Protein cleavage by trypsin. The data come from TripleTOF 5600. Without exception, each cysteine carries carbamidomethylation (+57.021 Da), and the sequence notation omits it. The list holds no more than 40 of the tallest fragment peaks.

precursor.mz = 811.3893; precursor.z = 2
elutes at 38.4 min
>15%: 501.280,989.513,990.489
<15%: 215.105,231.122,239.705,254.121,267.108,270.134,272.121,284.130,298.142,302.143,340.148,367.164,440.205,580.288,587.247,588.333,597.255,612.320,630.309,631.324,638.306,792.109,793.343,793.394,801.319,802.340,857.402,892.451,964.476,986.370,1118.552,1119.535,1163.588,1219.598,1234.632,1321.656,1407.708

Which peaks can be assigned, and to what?
501.28 is y(5), 630.31 is y(6), 793.39 is y(7), 892.45 is y(8), 989.51 is y(9), 1118.55 is y(10), 1219.60 is y(11), 215.11 is b(2), 612.32 is y(6)-H2O, 298.14 is int(EPA)

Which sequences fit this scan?
* DVSTTEPVYEPATGR - 99%